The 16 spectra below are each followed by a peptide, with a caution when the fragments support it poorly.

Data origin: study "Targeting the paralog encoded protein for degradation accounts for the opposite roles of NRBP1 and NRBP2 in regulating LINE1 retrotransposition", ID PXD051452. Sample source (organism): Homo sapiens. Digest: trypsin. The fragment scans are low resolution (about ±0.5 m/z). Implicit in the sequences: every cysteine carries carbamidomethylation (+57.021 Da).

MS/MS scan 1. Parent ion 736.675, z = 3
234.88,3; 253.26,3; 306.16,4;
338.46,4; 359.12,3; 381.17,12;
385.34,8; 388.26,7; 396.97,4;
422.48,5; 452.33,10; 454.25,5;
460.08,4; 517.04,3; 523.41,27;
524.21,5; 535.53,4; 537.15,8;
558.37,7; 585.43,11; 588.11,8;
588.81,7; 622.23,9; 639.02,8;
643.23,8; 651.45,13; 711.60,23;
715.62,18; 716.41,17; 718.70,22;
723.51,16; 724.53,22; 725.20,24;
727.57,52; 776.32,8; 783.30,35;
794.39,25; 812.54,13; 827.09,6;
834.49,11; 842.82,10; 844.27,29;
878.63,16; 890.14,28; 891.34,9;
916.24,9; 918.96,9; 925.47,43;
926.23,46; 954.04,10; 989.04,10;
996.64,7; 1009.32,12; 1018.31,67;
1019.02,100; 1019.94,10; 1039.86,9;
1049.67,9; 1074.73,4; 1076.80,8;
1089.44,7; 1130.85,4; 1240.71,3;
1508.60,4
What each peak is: 381.17 is y3; 452.33 is y4; 523.41 is y5; 622.23 is y6; 1074.73 is y10; 711.60 is y13++; 783.30 is y14++; 890.14 is y16++; 925.47 is y17++; 1018.31 is y19++; 359.12 is b4; 834.49 is b16-H2O++
What it could be:
  ATGEADVE(me)FVTHEDAVAAM(ox)SK 0.65
  ATGEAD(me)VEFVTHEDAVAAM(ox)SK 0.15
Measured neutral mass: 2207.003 Da

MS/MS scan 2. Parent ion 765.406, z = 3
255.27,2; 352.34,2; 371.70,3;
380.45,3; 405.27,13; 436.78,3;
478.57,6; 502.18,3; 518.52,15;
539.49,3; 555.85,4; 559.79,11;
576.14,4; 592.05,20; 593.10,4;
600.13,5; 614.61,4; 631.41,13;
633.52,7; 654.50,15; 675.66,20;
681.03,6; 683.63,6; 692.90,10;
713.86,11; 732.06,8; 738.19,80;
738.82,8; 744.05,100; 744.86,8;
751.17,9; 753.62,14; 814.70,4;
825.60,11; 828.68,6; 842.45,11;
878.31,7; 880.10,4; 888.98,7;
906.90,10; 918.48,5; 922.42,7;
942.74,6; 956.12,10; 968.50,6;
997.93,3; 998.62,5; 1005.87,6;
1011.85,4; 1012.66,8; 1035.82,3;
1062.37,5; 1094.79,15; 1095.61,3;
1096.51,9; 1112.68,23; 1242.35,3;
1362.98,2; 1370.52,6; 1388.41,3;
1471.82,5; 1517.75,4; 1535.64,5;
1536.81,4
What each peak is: 405.27 is y3; 518.52 is y4; 631.41 is y5; 380.45 is y6++; 906.90 is y7; 592.05 is y9++; 956.12 is y16++; 1012.66 is y17++; 675.66 is y17+++; 713.86 is y18+++; 1112.68 is b10; 888.98 is b15++; 1094.79 is b10-H2O; 1517.75 is b13-H2O; 880.10 is b15-H2O++; 1095.61 is b10-H2O iso1
What it could be:
  (ac)-LDLAGRDLTDYLM(ox)KILTER 0.85
Molecular formula: C100H168N26O33S | Backbone bonds with an ion: 9 of 18 | Measured neutral mass: 2293.196 Da

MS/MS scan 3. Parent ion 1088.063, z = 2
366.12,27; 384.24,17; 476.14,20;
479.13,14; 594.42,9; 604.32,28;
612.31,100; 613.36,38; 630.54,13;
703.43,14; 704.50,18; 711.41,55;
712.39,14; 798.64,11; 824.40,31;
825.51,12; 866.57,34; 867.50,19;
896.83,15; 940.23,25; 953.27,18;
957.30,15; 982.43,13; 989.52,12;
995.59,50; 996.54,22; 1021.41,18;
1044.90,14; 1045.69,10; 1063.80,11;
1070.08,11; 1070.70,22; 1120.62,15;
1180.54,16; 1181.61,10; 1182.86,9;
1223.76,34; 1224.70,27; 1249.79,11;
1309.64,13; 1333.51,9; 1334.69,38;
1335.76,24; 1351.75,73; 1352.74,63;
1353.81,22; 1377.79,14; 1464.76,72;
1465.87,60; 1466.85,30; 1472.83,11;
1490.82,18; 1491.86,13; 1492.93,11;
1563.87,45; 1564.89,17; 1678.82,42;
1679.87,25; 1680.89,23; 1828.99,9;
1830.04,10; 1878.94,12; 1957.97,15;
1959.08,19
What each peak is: 476.14 is y4; 604.32 is y5; 703.43 is y6; 866.57 is y7; 995.59 is y8; 1223.76 is y10; 1351.75 is y11; 1464.76 is y12; 1563.87 is y13; 1678.82 is y14; 896.83 is y15++; 1878.94 is y16; 940.23 is y16++; 384.24 is b5; 612.31 is b7; 711.41 is b8; 824.40 is b9; 1180.54 is b12; 1309.64 is b13; 1472.83 is b14; 1828.99 is b17; 1957.97 is b18; 1334.69 is y11-NH3; 366.12 is b5-H2O; 594.42 is b7-H2O; 613.36 is b7 iso1; 712.39 is b8 iso1; 825.51 is b9 iso1; 867.50 is y7 iso1; 996.54 is y8 iso1; 1181.61 is b12 iso1; 1224.70 is y10 iso1; 1335.76 is y11-NH3 iso1; 1352.74 is y11 iso1; 1465.87 is y12 iso1; 1564.89 is y13 iso1; 1679.87 is y14 iso1; 1830.04 is b17 iso1; 1959.08 is b18 iso1
What it could be:
  (+26)-AGAASLDVIQEVEYVKEEAK 0.80
Measured neutral mass: 2174.111 Da

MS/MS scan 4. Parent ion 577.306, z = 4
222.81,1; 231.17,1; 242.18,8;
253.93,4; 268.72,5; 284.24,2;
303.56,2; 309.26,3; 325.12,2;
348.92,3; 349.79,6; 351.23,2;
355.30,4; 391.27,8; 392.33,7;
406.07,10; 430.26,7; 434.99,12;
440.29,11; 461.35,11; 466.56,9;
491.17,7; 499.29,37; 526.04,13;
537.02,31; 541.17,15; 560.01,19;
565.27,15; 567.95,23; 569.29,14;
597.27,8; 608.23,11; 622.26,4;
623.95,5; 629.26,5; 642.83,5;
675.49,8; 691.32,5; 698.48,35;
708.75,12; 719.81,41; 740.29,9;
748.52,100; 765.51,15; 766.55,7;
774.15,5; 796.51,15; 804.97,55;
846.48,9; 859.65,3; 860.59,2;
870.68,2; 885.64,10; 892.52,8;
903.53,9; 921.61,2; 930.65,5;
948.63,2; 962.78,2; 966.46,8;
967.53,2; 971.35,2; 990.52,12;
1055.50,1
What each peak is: 268.72 is y4++; 440.29 is y7++; 719.81 is y12++; 748.52 is y13++; 499.29 is y13+++; 804.97 is y14++; 537.02 is y14+++; 242.18 is b2; 355.30 is b3; 569.29 is b5; 698.48 is b6; 349.79 is b6++; 434.99 is b8++; 565.27 is b10++; 629.26 is b11++
What it could be:
  LKLE(me)AELGNM(ox)QGLVEDFKNK 0.70
  LKLEAE(me)LGNM(ox)QGLVEDFKNK 0.15
Measured neutral mass: 2305.195 Da

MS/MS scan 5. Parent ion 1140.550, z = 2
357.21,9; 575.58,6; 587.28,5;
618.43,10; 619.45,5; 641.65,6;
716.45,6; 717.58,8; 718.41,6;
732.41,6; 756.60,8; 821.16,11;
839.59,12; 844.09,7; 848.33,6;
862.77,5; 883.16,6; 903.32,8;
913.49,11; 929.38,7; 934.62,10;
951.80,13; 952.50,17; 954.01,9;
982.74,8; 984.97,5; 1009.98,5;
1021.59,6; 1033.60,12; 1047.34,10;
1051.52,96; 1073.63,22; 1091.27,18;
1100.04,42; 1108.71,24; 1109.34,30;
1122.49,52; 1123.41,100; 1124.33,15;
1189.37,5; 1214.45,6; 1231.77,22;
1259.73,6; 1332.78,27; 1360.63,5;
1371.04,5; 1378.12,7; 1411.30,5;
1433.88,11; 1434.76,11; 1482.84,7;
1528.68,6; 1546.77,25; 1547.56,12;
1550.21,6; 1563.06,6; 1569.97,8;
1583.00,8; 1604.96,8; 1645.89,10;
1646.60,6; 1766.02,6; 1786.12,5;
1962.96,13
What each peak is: 641.65 is y5; 756.60 is y6; 903.32 is y7; 1073.63 is y9; 1231.77 is y11; 1332.78 is y12; 1433.88 is y13; 1546.77 is y14; 1645.89 is y15; 1962.96 is y18; 1378.12 is b13; 357.21 is b3-H2O; 618.43 is b5-NH3; 716.45 is b6-H2O; 1021.59 is a9; 1108.71 is a10; 619.45 is b5-NH3 iso1; 1434.76 is y13 iso1
What it could be:
  (ac)-QFGFIVLTTSAGIM(ox)DHEEAR 0.70
Measured neutral mass: 2279.085 Da

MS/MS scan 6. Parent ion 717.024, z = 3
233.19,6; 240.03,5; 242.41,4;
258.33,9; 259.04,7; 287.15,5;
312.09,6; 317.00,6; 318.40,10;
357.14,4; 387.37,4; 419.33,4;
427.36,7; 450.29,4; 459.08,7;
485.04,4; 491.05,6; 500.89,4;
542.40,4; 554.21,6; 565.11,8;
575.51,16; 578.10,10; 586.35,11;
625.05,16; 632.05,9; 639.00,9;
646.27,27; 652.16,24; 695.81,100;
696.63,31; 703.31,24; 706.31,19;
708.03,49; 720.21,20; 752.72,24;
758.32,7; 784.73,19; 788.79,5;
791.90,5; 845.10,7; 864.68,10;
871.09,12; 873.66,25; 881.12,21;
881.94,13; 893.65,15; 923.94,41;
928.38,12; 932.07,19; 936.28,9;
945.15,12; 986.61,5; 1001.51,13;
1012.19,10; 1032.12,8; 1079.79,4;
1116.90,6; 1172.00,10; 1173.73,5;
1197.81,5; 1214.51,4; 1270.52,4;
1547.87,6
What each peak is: 646.27 is y6; 932.07 is y16++; 287.15 is b2; 752.72 is b12++; 387.37 is a3; 639.00 is y11++ or b10++; 703.31 is b11++ or y12++; 873.66 is y8 or b7; 1001.51 is b8 or y9
What it could be:
  (+26)-FLQEEAEKM(ox)KQVAEEAAR 0.30
Measured neutral mass: 2148.050 Da

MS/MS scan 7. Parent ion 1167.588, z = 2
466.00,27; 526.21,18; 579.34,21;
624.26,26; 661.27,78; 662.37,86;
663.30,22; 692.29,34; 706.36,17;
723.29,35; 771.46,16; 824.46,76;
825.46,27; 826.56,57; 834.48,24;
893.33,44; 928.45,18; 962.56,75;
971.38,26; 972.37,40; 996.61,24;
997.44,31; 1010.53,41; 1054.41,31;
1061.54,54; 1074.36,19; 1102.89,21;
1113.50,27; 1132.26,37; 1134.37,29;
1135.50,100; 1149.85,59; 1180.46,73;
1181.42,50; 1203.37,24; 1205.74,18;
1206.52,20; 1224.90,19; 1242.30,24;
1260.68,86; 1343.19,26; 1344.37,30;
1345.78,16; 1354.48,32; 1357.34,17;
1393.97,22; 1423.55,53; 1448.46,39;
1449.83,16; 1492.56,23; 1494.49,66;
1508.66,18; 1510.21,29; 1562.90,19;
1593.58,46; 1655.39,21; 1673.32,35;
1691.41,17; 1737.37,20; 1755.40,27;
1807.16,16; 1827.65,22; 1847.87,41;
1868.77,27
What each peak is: 466.00 is y4; 579.34 is y5; 692.29 is y6; 834.48 is y8; 962.56 is y9; 1061.54 is y10; 1132.26 is y11; 1203.37 is y12; 1260.68 is y13; 1423.55 is y14; 1494.49 is y15; 1593.58 is y16; 1010.53 is y20++; 1074.36 is b10; 1868.77 is b19; 723.29 is b7-H2O; 893.33 is b9-H2O; 1113.50 is b11-H2O; 1354.48 is b14-H2O
What it could be:
  SINPDE(me)AVAYGAAVQAAILM(ox)GDK 0.65
  SINPD(me)EAVAYGAAVQAAILM(ox)GDK 0.20
Measured neutral mass: 2333.161 Da

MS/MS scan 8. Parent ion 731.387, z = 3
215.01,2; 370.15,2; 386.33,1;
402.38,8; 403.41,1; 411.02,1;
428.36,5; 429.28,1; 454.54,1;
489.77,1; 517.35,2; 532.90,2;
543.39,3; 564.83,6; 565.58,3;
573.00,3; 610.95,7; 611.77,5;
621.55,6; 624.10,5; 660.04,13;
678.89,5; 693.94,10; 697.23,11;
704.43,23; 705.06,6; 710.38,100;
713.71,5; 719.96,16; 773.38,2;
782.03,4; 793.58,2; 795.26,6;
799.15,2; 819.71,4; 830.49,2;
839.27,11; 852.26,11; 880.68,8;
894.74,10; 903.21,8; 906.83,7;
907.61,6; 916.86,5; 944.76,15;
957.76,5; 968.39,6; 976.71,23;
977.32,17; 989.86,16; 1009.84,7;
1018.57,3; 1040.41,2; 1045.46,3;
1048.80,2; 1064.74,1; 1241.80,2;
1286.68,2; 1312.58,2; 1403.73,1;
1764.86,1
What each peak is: 402.38 is y3; 517.35 is y4; 880.68 is y7; 1064.74 is y9; 532.90 is y9++; 610.95 is y10++; 903.21 is y15++; 968.39 is y16++; 564.83 is b9++; 621.55 is b10++; 1312.58 is b11; 839.27 is y14++ or b7-H2O; 403.41 is y3 iso1
What it could be:
  (ac)-LTMQNLNDRLASYLDKVR 0.90
Molecular formula: C94H158N28O30S | Backbone bonds with an ion: 8 of 17 | Measured neutral mass: 2191.139 Da

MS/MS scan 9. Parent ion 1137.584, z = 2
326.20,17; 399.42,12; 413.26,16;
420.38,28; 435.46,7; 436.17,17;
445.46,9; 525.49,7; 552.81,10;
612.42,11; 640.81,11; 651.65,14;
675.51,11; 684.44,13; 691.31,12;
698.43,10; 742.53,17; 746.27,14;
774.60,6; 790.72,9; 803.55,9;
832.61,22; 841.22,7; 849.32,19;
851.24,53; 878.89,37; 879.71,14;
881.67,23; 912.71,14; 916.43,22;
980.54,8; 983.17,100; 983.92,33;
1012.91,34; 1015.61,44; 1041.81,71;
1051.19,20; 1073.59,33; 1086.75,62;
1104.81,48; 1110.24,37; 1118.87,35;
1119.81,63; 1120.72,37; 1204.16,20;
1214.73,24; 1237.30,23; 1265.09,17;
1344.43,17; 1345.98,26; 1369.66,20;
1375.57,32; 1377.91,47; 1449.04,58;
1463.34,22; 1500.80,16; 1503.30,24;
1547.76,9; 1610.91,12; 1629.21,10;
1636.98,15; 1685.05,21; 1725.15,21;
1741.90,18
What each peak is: nothing assigned
What it could be: unassigned
Measured neutral mass: 2273.153 Da

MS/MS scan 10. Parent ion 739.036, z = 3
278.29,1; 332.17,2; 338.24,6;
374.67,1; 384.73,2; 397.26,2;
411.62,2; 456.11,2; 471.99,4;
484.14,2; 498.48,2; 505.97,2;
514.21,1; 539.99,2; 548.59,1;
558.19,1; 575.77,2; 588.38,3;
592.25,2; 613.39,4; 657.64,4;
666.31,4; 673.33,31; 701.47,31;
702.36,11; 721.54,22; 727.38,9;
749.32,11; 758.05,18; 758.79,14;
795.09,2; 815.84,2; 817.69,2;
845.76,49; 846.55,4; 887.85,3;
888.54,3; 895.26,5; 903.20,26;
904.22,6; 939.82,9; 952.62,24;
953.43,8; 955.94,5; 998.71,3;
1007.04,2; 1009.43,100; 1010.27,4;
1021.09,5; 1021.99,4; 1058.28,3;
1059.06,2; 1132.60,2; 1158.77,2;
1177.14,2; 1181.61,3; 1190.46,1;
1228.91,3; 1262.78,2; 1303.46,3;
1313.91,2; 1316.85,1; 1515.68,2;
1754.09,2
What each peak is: 338.24 is y2; 701.47 is y5; 845.76 is y14++; 903.20 is y15++; 952.62 is y16++; 1009.43 is y17++; 673.33 is y17+++; 1181.61 is b11; 758.05 is b14++; 939.82 is b17++; 1021.09 is b18++; 749.32 is b14-H2O++ or b14-NH3++; 702.36 is y5 iso1
What it could be:
  VVIVDPETGKE(me)M(ox)SVYEAYR 0.45
  VVIVDPE(me)TGKEM(ox)SVYEAYR 0.35
Measured neutral mass: 2214.086 Da

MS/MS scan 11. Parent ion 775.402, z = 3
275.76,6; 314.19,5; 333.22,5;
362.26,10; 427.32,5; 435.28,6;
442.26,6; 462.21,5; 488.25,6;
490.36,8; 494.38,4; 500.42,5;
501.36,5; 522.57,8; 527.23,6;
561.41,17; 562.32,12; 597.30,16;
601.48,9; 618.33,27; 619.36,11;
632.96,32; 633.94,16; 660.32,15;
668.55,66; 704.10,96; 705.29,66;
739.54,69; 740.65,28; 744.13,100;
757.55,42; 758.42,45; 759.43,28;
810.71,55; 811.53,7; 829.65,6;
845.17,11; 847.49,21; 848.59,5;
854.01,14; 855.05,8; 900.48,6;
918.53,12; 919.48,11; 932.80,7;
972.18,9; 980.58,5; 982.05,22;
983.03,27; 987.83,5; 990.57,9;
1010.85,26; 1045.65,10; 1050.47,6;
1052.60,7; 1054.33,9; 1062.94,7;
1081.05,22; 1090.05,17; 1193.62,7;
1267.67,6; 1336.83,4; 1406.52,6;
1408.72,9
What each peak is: 362.26 is y4; 490.36 is y5; 618.33 is y6; 847.49 is y9; 918.53 is y10; 744.13 is y18++; 980.58 is b9; 1193.62 is b12; 597.30 is b12++; 632.96 is b13++; 668.55 is b14++; 704.10 is b15++; 739.54 is b16++; 810.71 is b18++; 854.01 is b19++; 982.05 is b21++; 1010.85 is b22++; 1054.33 is b23++; 758.42 is y8-H2O; 900.48 is y10-H2O; 845.17 is b19-H2O++; 619.36 is y6 iso1; 759.43 is y8-H2O iso1; 848.59 is y9 iso1
What it could be:
  (+26)-DKLAQQQAAAAAAAAAAASQQGSAK 0.75
Measured neutral mass: 2323.184 Da

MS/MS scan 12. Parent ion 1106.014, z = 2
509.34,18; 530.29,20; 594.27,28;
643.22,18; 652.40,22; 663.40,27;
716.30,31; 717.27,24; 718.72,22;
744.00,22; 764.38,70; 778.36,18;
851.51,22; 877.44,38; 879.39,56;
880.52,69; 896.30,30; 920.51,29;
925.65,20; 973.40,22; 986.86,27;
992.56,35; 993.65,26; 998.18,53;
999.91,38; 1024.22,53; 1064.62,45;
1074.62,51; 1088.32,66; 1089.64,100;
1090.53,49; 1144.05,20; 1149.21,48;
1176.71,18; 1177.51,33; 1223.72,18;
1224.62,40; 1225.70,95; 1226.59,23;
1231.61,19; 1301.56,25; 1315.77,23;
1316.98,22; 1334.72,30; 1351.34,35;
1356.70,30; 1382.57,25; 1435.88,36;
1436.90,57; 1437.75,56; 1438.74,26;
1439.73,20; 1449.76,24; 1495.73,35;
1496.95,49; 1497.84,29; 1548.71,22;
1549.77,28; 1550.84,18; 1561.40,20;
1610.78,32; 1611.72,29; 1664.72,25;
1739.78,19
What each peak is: 594.27 is y5; 764.38 is y7; 879.39 is y8; 992.56 is y9; 1176.71 is y11; 1438.74 is y13; 1495.73 is y14; 1610.78 is y15; 1739.78 is y16; 716.30 is b7; 993.65 is y9 iso1; 1439.73 is y13 iso1; 1611.72 is y15 iso1
What it could be:
  TPDGTEN(deam)GDFLALDLGGTNFR 0.90
Molecular formula: C95H143N25O36 | Backbone bonds with an ion: 9 of 20 | Measured neutral mass: 2210.013 Da

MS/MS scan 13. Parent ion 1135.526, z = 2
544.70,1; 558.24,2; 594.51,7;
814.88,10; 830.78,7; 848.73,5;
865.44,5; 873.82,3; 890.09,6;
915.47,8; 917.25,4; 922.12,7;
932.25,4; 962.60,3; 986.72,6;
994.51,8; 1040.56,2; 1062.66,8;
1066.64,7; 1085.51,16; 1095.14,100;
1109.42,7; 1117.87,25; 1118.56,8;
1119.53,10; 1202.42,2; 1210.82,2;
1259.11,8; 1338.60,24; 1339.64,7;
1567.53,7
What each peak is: 594.51 is y6; 865.44 is y8; 994.51 is y9; 1338.60 is y12; 1567.53 is y14; 848.73 is y15++; 922.12 is y16++; 986.72 is y17++; 932.25 is b8; 558.24 is b5-NH3; 915.47 is b8-NH3; 1119.53 is a10; 1062.66 is b19++ or y19-H2O++; 1339.64 is y12 iso1
What it could be:
  QAVEM(ox)KNDKSEEE(me)QSSSSVK 0.65
  QAVEM(ox)KNDKSEE(me)EQSSSSVK 0.15
Measured neutral mass: 2269.037 Da

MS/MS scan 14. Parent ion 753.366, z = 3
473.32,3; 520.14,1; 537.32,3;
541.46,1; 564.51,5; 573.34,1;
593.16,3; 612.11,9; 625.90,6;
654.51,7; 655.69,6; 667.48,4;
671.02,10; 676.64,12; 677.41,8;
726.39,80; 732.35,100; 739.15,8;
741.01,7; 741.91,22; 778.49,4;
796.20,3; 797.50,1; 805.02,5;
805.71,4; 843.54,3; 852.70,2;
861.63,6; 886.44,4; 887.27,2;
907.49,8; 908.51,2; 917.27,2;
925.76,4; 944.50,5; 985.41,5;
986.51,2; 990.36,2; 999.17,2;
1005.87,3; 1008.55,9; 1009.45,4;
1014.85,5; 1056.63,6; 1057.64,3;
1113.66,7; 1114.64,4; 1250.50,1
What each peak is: 537.32 is y4; 778.49 is y6; 907.49 is y7; 1008.55 is y8; 473.32 is b4; 886.44 is b7; 1056.63 is b9; 1113.66 is b10; 625.90 is b11++; 676.64 is b12++; 741.01 is b13++; 805.02 is b14++; 861.63 is b15++; 925.76 is b16++; 726.39 is b6-NH3; 671.02 is y17-H2O+++ or y17-NH3+++; 887.27 is b7 iso1; 908.51 is y7 iso1; 1009.45 is y8 iso1; 1057.64 is b9 iso1; 1114.64 is b10 iso1
What it could be:
  TEELNRE(me)VAGHTEQLQM(ox)SR 0.50
  TEE(me)LNREVAGHTEQLQM(ox)SR 0.20
  TEELNR(me)EVAGHTEQLQM(ox)SR 0.10
  TE(me)ELNREVAGHTEQLQM(ox)SR 0.05
Measured neutral mass: 2257.076 Da

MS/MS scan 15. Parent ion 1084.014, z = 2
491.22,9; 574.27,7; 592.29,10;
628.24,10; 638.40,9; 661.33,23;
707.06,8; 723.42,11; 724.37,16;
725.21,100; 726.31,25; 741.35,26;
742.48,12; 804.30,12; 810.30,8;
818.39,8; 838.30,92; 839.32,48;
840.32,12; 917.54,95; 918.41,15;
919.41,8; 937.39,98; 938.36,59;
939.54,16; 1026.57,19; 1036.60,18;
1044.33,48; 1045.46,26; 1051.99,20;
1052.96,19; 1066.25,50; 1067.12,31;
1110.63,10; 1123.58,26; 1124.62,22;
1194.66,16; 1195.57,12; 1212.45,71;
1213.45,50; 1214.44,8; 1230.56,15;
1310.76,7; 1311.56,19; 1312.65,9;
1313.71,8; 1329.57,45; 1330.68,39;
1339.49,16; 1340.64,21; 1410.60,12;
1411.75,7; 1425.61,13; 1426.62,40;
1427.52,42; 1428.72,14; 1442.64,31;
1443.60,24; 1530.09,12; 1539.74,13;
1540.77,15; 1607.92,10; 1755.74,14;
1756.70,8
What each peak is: 491.22 is y4; 725.21 is y6; 838.30 is y7; 937.39 is y8; 1123.58 is y10; 1339.49 is y12; 1426.62 is y13; 1539.74 is y14; 628.24 is b5; 741.35 is b6; 1044.33 is b9; 1230.56 is b11; 1329.57 is b12; 1442.64 is b13; 661.33 is y12-H2O++; 723.42 is b6-H2O; 724.37 is b6-NH3; 810.30 is b7-H2O; 1212.45 is b11-H2O; 1311.56 is b12-H2O; 1425.61 is b13-NH3; 726.31 is y6 iso1; 742.48 is b6 iso1; 839.32 is y7 iso1; 938.36 is y8 iso1; 1045.46 is b9 iso1; 1124.62 is y10 iso1; 1213.45 is b11-H2O iso1; 1312.65 is b12-H2O iso1; 1330.68 is b12 iso1; 1427.52 is y13 iso1; 1443.60 is b13 iso1; 1540.77 is y14 iso1
What it could be:
  (ac)-ELQSQISDTSVVLSM(ox)DNSR 0.70
Measured neutral mass: 2166.013 Da

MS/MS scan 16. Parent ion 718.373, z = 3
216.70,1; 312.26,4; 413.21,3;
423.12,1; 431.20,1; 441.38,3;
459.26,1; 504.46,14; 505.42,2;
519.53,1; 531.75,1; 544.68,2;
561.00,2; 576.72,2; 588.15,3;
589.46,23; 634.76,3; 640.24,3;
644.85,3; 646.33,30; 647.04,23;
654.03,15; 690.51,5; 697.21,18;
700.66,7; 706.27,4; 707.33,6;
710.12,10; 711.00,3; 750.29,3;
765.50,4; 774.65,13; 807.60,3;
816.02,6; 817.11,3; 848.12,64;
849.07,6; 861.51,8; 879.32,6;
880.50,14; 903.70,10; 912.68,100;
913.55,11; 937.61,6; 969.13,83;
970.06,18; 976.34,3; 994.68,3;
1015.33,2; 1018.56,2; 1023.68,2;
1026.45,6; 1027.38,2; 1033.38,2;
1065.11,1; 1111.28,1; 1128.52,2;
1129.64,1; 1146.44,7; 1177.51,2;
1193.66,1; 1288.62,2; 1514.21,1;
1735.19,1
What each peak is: 750.29 is y6; 879.32 is y7; 504.46 is y8++; 654.03 is y11++; 710.12 is y12++; 774.65 is y13++; 848.12 is y14++; 912.68 is y15++; 969.13 is y16++; 646.33 is y16+++; 1026.45 is y17++; 459.26 is b4; 976.34 is b8; 1033.38 is b9; 1146.44 is b10; 861.51 is y7-H2O; 644.85 is y11-H2O++; 903.70 is y15-H2O++; 312.26 is b3-H2O; 588.15 is b5-H2O; 1015.33 is b9-H2O; 706.27 is a6; 589.46 is y10++ or y5-H2O
What it could be:
  TDLEM(ox)QIEGLKEE(me)LAYLK 0.70
  TDLEM(ox)QIEGLKE(me)ELAYLK 0.15
Measured neutral mass: 2152.097 Da